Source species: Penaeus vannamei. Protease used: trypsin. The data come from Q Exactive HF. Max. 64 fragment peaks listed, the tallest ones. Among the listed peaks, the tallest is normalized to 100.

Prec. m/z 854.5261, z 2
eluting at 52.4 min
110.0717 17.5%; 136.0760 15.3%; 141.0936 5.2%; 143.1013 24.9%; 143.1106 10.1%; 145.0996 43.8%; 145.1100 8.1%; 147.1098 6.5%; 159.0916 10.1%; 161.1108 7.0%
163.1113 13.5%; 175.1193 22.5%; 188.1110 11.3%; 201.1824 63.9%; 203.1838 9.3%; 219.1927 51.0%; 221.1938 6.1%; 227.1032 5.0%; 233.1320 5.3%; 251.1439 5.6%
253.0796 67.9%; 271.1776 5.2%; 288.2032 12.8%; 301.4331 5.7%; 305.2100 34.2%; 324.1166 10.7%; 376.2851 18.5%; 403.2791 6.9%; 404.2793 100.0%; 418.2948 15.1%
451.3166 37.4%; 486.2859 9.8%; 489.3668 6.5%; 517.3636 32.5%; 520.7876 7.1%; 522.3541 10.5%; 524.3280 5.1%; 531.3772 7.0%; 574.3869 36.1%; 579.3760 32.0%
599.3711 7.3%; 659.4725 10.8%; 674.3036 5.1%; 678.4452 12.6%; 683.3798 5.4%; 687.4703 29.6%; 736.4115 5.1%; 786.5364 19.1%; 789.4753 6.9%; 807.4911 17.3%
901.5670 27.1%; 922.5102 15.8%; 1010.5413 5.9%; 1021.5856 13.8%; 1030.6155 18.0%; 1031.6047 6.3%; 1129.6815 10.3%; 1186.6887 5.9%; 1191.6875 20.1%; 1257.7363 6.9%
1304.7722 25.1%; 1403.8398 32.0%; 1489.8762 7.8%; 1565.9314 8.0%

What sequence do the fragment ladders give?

Precursor m/z = 854.5261, charge = 2+, neutral mass = 1707.038 Da.

With water plus a proton (19.018) as the starting point, the y ladder from the C-terminus reads:
y1 451.3166: +432.2988 = K(+304.21)
y2 522.3541: +71.0375 = A
y3 579.3760: +57.0219 = G
y4 678.4452: +99.0692 = V
y5 807.4911: +129.0459 = E
y6 922.5102: +115.0191 = D
y7 1021.5856: +99.0754 = V
y9 1191.6875: +170.1019 = a gap that could be A + V, or G + L/I
y10 1304.7722: +113.0847 = L/I
Beyond the last y ion, up to the whole peptide (MH+): 403.27 = V with the terminal +304.21

b ions in order from the N-terminus, measured from a proton (1.007):
b1 404.2793: +403.2720 = V with the terminal +304.21
b2 517.3636: +113.0843 = L/I
b3 574.3869: +57.0233 = G
b4 687.4703: +113.0834 = L/I
b5 786.5364: +99.0661 = V
b6 901.5670: +115.0306 = D
b7 1030.6155: +129.0485 = E
b8 1129.6815: +99.0660 = V
b9 1186.6887: +57.0072 = G
b10 1257.7363: +71.0476 = A
Remaining mass between the last b ion and MH+ - H2O: 432.30 = K(+304.21)

The peptide that matches is [+304.2054]-VLGIVDEVGAK[+304.2054], with a calculated mass of 1707.039 Da. The masses do not tell L from I, so that choice is not read from the ladders.

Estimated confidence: 99%
Marked peaks: 305.2100: cleaved tag | 376.2851: a1 | 404.2793: b1 | 451.3166: y1 | 489.3668: a2 | 517.3636: b2 | 522.3541: y2 | 574.3869: b3 | 579.3760: y3 | 659.4725: a4 | 678.4452: y4 | 687.4703: b4 | 786.5364: b5 | 789.4753: y5-H2O | 807.4911: y5 | 901.5670: b6 | 922.5102: y6 | 1021.5856: y7 | 1030.6155: b7 | 1129.6815: b8 | 1186.6887: b9 | 1191.6875: y9 | 1257.7363: b10 | 1304.7722: y10